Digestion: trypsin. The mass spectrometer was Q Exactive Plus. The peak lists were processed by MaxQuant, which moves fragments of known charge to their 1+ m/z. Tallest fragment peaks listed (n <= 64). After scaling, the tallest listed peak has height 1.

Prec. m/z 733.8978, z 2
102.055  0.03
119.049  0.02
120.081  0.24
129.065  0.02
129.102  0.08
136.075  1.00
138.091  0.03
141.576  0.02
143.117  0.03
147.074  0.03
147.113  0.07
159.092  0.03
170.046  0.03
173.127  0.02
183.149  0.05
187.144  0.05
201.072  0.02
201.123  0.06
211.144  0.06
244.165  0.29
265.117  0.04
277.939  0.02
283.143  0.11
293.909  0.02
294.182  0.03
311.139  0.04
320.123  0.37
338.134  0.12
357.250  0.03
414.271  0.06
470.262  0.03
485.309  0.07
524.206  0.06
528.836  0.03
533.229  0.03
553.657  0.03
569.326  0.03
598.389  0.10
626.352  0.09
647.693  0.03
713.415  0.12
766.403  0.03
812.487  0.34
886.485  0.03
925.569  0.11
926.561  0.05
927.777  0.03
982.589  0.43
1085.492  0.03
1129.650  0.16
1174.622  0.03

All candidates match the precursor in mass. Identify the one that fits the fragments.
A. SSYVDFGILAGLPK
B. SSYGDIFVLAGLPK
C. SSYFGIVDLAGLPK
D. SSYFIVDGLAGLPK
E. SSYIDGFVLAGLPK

Option C.

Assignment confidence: 99%
What each peak is: 120.081 = imm(F); 129.065 = internal AG; 129.102 = y1-H2O; 136.075 = imm(Y); 147.074 = a2; 147.113 = y1; 183.149 = internal LP-CO; 211.144 = internal LP; 244.165 = y2; 283.143 = internal YF-CO; 311.139 = internal YF; 320.123 = b3-H2O; 338.134 = b3; 357.250 = y3; 414.271 = y4; 485.309 = y5; 524.206 = b5-H2O; 598.389 = y6; 713.415 = y7; 812.487 = y8; 925.569 = y9; 982.589 = y10; 1129.650 = y11